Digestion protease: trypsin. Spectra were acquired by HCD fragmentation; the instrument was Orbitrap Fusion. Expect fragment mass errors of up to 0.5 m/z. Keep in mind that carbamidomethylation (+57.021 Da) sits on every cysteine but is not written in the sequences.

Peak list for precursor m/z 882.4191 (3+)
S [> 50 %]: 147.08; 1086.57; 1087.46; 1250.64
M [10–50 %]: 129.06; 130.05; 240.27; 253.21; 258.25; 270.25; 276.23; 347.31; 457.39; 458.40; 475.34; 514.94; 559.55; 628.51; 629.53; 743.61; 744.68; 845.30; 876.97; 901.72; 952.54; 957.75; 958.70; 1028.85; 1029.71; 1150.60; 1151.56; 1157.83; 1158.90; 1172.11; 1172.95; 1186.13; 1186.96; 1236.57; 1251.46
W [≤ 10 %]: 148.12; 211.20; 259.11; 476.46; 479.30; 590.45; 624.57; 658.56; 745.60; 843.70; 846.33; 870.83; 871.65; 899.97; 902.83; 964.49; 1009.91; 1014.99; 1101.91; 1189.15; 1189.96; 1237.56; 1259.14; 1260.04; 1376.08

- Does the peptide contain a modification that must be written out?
  Modifications to report: none.

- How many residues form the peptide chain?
  Its length is 22 residues.

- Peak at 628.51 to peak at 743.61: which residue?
  A gap of 115.10 fits aspartate (D), residue mass 115.03.

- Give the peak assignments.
  y1 147.08
y2 276.23
y3 347.31
y4 475.34
y5 590.45
y9^2+ 559.55
y11 1376.08
y14^2+ 845.30
y17^2+ 1009.91
b2 270.25
b5 628.51
b6 743.61
b8 957.75
b8^2+ 479.30
b9^2+ 514.94
b10 1157.83
y2-18 258.25
y4-18 457.39
y4-17 458.40
b17^2+ or b9 1028.85
y4 iso1 476.46
b5 iso1 629.53
b6 iso1 744.68
b8 iso1 958.70
b10 iso1 1158.90

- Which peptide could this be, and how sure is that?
  LRGWDDVDAEIEEIREEDQAEK, 0.99

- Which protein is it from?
  Solute carrier family 2, facilitated glucose transporter member 5 (A0A8D1G8U0), residues 237 to 258 (shared; other genes: 6).

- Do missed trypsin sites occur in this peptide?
  The enzyme failed to cut after R2 and R15, giving a count of 2.

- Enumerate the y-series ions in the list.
  y1, y2, y3, y4, y5, y9, y11, y14 and y17.